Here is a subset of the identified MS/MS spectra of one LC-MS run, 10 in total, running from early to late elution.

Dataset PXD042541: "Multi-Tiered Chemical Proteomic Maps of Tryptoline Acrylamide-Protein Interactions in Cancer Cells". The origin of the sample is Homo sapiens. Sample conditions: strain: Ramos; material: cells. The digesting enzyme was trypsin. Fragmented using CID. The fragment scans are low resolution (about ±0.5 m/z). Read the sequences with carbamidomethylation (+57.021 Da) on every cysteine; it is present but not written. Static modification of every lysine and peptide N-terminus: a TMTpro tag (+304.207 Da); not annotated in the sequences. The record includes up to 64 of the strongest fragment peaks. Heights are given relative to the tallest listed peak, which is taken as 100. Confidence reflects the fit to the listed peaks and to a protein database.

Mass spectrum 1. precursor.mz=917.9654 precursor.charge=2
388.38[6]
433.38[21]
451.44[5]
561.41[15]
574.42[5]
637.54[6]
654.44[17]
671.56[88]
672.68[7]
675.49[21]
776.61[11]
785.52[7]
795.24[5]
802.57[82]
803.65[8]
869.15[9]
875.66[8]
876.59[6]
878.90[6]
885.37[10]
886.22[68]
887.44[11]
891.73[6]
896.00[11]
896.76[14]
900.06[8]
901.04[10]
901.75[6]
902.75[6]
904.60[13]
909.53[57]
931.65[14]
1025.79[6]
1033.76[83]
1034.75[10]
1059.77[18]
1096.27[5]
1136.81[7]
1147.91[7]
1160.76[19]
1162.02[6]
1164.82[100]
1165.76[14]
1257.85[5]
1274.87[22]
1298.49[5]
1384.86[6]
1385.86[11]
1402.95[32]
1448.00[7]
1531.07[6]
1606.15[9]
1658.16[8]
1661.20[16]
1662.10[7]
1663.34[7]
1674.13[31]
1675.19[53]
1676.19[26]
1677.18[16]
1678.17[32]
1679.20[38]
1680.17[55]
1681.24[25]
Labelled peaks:
388.38,y3 +NVR
574.42,y4 +W
671.56,y5 +P
802.57,y6 +M
931.65,y7 +E
1059.77,y8 +Q
1160.76,y9 +T
1274.87,y10 +N
1402.95,y11 +Q
433.38,b1 +Q
561.41,b2 +Q
675.49,b3 +N
776.61,b4 +T
904.60,b5 +Q
1033.76,b6 +E
1164.82,b7 +M
1448.00,b9 +PW
1661.20,b11 +NV
654.44,y5-NH3
785.52,y6-NH3
1257.85,y10-NH3
1384.86,y11-H2O
1385.86,y11-NH3
1147.91,b7-NH3
1136.81,a7
672.68,y5 iso1
803.65,y6 iso1
1034.75,b6 iso1
1165.76,b7 iso1
1662.10,b11 iso1
Peptide: QQNTQEMPWNVR - 0.99
Chemical formula: C72[13C]7H124N22[15N]2O24S
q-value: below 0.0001
Organism: Homo sapiens
Observed mass: 1833.916 Da

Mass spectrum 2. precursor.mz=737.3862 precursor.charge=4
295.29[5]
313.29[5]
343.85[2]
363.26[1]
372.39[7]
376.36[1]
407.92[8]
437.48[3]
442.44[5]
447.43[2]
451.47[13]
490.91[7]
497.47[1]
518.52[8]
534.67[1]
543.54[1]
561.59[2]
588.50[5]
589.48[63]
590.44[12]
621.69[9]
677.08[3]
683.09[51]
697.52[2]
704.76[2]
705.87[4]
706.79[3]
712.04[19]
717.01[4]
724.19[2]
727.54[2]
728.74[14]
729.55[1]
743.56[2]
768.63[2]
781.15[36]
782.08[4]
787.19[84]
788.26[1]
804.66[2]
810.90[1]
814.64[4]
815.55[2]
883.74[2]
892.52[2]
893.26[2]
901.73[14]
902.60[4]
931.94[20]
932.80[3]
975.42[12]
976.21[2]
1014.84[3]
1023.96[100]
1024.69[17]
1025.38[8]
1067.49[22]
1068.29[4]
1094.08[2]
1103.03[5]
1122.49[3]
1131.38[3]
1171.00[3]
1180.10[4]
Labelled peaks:
931.94,y19++
621.69,y19+++
975.42,y20++ +S
1023.96,y21++ +P
683.09,y21+++
1067.49,y22++ +S
712.04,y22+++
1131.38,y24++ +GA
787.19,y25+++ +P
447.43,b2 +AA
518.52,b3 +A
589.48,b4 +A
743.56,b6 +PG
814.64,b7 +A
901.73,b8 +S
451.47,b8++
590.44,b4 iso1
815.55,b7 iso1
Peptide: AAAAPGASPSPGGDAAWSEAGPGPRPLAR - 0.90
Chemical formula: C122[13C]7H201N37[15N]2O40
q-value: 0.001
Organism: Homo sapiens
Observed mass: 2945.516 Da

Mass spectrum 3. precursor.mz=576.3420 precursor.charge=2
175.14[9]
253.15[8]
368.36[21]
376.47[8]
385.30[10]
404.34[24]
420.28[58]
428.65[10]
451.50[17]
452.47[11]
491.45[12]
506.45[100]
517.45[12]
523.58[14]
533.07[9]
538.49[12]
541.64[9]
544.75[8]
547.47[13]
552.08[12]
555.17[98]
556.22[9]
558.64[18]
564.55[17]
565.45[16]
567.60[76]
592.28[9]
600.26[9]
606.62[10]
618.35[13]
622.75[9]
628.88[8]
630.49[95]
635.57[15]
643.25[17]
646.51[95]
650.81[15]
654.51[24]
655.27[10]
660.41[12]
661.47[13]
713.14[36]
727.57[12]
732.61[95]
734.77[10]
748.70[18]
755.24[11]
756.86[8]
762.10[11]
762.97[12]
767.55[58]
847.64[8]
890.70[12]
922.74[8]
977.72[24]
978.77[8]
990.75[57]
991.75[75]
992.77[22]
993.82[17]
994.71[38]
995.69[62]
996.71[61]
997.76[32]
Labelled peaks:
175.14,y1 +R
385.30,y3 +PL
661.47,y5 +YL
732.61,y6 +A
420.28,b1 +D
491.45,b2 +A
654.51,b3 +Y
767.55,b4 +L
977.72,b6 +PL
368.36,y3-NH3
847.64,b5-NH3
567.60,precursor-H2O++
978.77,b6 iso1
Peptide: DAYLPLR - 0.90
Chemical formula: C47[13C]7H87N11[15N]2O14
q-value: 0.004
Organism: Homo sapiens
Observed mass: 1150.669 Da

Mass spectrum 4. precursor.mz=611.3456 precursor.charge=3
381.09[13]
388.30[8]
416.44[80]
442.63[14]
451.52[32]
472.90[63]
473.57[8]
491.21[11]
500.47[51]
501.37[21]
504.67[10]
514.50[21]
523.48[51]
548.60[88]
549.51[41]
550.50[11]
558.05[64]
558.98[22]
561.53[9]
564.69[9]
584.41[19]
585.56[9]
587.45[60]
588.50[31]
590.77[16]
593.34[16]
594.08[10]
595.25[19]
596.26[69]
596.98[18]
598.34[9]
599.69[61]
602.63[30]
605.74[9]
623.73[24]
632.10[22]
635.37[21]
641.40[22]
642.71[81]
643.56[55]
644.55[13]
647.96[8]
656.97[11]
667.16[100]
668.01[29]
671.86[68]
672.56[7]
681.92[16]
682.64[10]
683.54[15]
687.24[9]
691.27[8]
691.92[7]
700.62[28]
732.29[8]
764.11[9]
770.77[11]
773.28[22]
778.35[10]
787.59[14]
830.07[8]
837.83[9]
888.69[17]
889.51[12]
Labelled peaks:
500.47,y4
587.45,y5 +S
787.59,y7 +SL
888.69,y8 +T
472.90,b7++
523.48,b8++ +T
623.73,b10++ +SL
667.16,b11++ +S
773.28,b13++ +PD
558.05,b9-H2O++
700.62,y6 or y13++
605.74,precursor-H2O+++
588.50,y5 iso1
889.51,y8 iso1
Peptide: AGAQQALTSLSPDLR - 0.90
Chemical formula: C72[13C]7H135N21[15N]2O26
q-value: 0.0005
Organism: Homo sapiens
Observed mass: 1831.015 Da

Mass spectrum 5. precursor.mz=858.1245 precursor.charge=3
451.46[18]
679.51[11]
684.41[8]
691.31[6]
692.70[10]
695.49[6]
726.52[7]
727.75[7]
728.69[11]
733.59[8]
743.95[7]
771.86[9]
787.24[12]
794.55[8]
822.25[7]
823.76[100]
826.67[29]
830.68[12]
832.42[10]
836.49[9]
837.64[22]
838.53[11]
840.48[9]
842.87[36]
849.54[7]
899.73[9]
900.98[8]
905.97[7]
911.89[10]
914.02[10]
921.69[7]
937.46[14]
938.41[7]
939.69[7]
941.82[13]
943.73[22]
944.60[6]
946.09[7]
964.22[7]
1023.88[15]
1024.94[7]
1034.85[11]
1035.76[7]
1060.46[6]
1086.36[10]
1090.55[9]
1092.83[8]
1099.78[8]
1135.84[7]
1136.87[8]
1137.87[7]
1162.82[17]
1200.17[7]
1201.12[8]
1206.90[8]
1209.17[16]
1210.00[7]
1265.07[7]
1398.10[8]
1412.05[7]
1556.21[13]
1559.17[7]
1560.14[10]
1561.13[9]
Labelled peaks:
451.46,y1 +K
728.69,y3 +YN
1099.78,y6 +FSH
826.67,y11++
911.89,y13++ +VA
921.69,b6
1034.85,b7 +I
1162.82,b8 +Q
733.59,b4-H2O
1035.76,b7 iso1
Peptide: SEETVAIQPDVFSHYNK - 0.90
Chemical formula: C103[13C]14H180N24[15N]4O36
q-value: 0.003
Organism: Homo sapiens
Observed mass: 2571.352 Da

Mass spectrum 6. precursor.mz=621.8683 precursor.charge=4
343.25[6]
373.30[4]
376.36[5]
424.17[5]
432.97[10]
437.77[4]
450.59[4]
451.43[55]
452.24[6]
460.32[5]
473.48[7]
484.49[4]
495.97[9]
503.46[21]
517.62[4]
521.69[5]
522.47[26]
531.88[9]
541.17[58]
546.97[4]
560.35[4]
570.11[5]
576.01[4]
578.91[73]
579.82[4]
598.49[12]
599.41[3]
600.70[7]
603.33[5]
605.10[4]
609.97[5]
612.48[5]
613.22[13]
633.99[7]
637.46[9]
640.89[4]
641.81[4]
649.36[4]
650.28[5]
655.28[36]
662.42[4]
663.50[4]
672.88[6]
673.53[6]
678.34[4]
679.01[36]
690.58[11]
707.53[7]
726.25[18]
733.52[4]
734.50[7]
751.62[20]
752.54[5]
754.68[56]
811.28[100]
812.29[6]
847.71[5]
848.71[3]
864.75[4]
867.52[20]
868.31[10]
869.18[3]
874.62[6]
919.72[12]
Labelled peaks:
451.43,y1 +K
522.47,y2 +A
637.46,y3 +D
751.62,y4 +N
864.75,y5 +I
432.97,y5++
690.58,b7++
726.25,b8++ +A
754.68,b9++ +G
811.28,b10++ +I
867.52,b11++ +I
733.52,y4-H2O
452.24,y1 iso1
752.54,y4 iso1
Peptide: KEGLDEVAGIINDAK - 0.99
Chemical formula: C91[13C]21H189N21[15N]6O34
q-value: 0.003
Organism: Homo sapiens
Observed mass: 2483.444 Da

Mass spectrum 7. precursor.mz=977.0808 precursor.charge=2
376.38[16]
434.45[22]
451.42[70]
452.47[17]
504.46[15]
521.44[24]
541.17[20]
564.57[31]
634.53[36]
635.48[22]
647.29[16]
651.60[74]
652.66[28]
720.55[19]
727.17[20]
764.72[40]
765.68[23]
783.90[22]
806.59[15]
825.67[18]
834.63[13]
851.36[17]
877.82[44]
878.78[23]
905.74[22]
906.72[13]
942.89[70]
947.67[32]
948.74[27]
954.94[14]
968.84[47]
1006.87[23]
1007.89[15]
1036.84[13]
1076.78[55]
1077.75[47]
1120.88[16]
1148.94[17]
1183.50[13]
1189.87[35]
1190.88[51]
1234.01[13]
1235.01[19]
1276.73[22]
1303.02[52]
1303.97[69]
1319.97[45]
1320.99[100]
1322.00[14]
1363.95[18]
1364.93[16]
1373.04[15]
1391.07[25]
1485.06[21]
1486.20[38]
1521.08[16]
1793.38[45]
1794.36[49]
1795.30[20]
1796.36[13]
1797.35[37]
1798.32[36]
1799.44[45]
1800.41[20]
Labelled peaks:
451.42,y1 +K
564.57,y2 +L
651.60,y3 +S
764.72,y4 +L
877.82,y5 +L
1006.87,y6 +E
1234.01,y8 +NL
376.38,b1 +A
504.46,b2 +Q
720.55,b4 +SE
834.63,b5 +N
947.67,b6 +L
1076.78,b7 +E
1189.87,b8 +L
1303.02,b9 +L
434.45,y1-NH3
1485.06,b11-H2O
806.59,a5
452.47,y1 iso1
652.66,y3 iso1
765.68,y4 iso1
878.78,y5 iso1
1007.89,y6 iso1
1077.75,b7 iso1
Peptide: AQSENLELLSLK - 0.99
Chemical formula: C74[13C]14H151N17[15N]4O27
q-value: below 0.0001
Organism: Homo sapiens
Observed mass: 1952.147 Da

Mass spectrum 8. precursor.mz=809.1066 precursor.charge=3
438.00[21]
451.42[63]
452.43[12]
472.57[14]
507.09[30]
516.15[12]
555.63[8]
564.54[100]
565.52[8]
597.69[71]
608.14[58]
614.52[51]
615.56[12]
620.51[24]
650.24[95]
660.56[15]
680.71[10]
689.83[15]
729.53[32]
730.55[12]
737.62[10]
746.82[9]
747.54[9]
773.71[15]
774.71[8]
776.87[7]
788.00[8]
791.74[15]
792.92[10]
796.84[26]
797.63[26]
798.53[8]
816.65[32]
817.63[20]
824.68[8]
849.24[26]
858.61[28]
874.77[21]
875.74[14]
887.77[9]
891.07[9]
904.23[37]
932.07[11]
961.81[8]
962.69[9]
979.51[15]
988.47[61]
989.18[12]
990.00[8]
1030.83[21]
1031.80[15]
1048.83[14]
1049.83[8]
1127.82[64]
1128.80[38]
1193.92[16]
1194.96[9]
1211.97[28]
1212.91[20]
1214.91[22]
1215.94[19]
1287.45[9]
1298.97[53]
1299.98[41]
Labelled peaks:
451.42,y1 +K
614.52,y2 +Y
729.53,y3 +D
816.65,y4 +S
1127.82,y7 +PDV
564.54,y7++
1214.91,y8 +S
608.14,y8++
776.87,y11++ +SSY
660.56,b3 +LLE
773.71,b4 +L
874.77,b5 +T
961.81,b6 +S
1048.83,b7 +S
1211.97,b8 +Y
1298.97,b9 +S
650.24,b9++
849.24,b13++
988.47,b15++ +DY
555.63,y7-H2O++
1193.92,b8-H2O
597.69,b8-H2O++
796.84,b12-H2O++
689.83,y9++ or b10-H2O++
1030.83,y6 or b7-H2O
452.43,y1 iso1
615.56,y2 iso1
730.55,y3 iso1
774.71,b4 iso1
817.63,y4 iso1
875.74,b5 iso1
1049.83,b7 iso1
1128.80,y7 iso1
1194.96,b8-H2O iso1
1212.91,b8 iso1
1215.94,y8 iso1
1299.98,b9 iso1
Peptide: LLELTSSYSPDVSDYK - 0.99
Chemical formula: C97[13C]14H175N19[15N]4O36
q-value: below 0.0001
Organism: Homo sapiens
Observed mass: 2424.298 Da

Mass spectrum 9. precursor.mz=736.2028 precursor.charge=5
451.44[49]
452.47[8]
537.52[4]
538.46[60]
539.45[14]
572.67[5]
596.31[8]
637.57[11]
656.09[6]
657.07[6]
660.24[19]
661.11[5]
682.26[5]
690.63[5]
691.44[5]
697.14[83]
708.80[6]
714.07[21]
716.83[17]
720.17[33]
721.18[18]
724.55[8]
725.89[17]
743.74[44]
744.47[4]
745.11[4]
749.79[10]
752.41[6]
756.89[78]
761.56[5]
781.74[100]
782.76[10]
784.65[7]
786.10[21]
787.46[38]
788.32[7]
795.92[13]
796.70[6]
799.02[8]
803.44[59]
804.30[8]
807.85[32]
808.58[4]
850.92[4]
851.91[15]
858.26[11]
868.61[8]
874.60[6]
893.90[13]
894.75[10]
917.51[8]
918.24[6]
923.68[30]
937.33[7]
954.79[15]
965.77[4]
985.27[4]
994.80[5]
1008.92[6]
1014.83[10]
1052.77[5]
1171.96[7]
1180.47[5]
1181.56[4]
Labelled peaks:
451.44,y1 +K
538.46,y2 +S
637.57,y3 +V
660.24,y10++
716.83,y11++ +L
795.92,y13++ +SA
858.26,b12++
690.63,y4-H2O
761.56,y5-H2O
452.47,y1 iso1
539.45,y2 iso1
Peptide: EVEAVIPDHCIFASNTSALPISEIAAVSK - 0.90
Chemical formula: C151[13C]14H268N36[15N]4O51S
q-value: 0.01
Organism: Homo sapiens
Observed mass: 3675.978 Da

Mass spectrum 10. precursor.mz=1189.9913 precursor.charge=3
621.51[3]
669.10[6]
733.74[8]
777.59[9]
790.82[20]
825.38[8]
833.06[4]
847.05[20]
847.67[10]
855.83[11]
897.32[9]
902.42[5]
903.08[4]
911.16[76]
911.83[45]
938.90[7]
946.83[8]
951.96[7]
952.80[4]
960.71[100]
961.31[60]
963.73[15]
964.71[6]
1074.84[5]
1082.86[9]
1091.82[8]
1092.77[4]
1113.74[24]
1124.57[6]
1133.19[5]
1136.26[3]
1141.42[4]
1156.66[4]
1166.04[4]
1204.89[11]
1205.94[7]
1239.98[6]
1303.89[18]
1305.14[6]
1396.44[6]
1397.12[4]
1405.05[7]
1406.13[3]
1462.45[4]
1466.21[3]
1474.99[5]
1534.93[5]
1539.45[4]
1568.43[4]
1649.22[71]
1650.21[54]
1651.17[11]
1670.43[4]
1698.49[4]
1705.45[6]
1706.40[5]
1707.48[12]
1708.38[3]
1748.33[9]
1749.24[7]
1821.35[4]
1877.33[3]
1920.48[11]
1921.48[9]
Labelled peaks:
621.51,y5
777.59,y7 +GV
963.73,y9 +GE
1091.82,y10 +Q
1204.89,y11 +L
1303.89,y12 +V
1405.05,y13 +T
1649.22,y15 +PF
825.38,y15++
1748.33,y16 +V
938.90,y17++ +Q
669.10,b6++
733.74,b7++ +E
790.82,b8++ +N
847.05,b9++ +L
1821.35,b10 +Q
911.16,b10++
1920.48,b11 +V
960.71,b11++
1082.86,b13++ +PF
1396.44,b19++
964.71,y9 iso1
1092.77,y10 iso1
1205.94,y11 iso1
1406.13,y13 iso1
1650.21,y15 iso1
1749.24,y16 iso1
1921.48,b11 iso1
Peptide: ELVKEEENLQVPFTVLQGEGVEFLGR - 0.99
Chemical formula: C149[13C]14H261N35[15N]4O49
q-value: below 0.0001
Organism: Homo sapiens
Observed mass: 3566.952 Da